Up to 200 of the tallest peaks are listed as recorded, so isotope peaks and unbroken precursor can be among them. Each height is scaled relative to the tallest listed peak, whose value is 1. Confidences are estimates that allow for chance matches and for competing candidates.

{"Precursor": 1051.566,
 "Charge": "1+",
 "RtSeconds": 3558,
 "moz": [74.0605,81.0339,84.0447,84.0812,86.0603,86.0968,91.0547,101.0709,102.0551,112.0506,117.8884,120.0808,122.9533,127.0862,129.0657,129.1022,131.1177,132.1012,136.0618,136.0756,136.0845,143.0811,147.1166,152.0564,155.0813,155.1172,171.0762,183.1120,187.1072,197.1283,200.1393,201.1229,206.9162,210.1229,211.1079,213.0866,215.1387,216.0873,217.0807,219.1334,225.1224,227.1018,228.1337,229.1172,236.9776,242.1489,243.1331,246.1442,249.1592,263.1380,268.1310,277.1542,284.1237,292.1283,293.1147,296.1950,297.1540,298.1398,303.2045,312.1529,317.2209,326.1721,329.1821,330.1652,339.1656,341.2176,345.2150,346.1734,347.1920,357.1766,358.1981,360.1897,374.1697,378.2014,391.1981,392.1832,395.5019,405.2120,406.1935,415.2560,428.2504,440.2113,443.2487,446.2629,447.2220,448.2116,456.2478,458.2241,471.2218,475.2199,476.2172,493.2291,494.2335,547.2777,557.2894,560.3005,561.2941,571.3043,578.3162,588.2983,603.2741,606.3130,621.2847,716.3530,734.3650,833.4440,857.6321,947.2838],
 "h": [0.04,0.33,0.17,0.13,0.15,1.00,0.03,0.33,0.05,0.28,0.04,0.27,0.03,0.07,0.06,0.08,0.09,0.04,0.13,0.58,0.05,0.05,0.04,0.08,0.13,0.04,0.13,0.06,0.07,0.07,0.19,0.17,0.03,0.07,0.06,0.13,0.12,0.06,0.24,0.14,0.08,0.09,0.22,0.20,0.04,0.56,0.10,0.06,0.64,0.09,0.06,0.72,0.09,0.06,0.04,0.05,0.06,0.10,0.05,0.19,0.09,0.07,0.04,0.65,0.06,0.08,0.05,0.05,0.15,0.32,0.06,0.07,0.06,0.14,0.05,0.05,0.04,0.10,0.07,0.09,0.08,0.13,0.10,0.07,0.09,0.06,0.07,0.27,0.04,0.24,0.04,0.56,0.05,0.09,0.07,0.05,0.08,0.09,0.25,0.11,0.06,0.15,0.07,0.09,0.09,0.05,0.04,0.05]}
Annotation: [(132.1012, "y1"), (219.1334, "y2"), (446.2629, "y4"), (277.1542, "b2"), (378.2014, "b3"), (493.2291, "b4"), (606.3130, "b5"), (734.3650, "b6"), (833.4440, "b7"), (201.1229, "y2-H2O"), (428.2504, "y4-H2O"), (475.2199, "b4-H2O"), (588.2983, "b5-H2O"), (716.3530, "b6-H2O"), (249.1592, "a2"), (578.3162, "a5"), (312.1529, "int LTD-H2O"), (330.1652, "int LTD"), (341.2176, "int LQV"), (357.1766, "int DLQ"), (443.2487, "int LTDL"), (456.2478, "int DLQV"), (458.2241, "int TDLQ"), (74.0605, "imm. T"), (84.0447, "imm. Q-NH3"), (86.0968, "imm. L/I"), (101.0709, "imm. Q"), (136.0756, "imm. Y"), (494.2335, "b4 13C")]
Peptide: YLTDLQVSL
Certainty: 99%
Mods: none
Monoisotopic mass: 1050.5597 Da
Intensity explained: 50%
Bonds covered: 7 of 8
Protein's organism: Homo sapiens
Residues the ladder does not order: Y1-L2

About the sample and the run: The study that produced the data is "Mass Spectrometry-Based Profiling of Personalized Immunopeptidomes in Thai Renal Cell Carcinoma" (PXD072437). Species sampled: Homo sapiens. Sample details: material: kidney tumour tissue; clinical group: renal cell carcinoma; extract: HLA class I immunopeptides (W6/32 immunoprecipitation); fraction: 6. These peptides were analyzed without prior protease digestion. Data acquired on Q Exactive HF.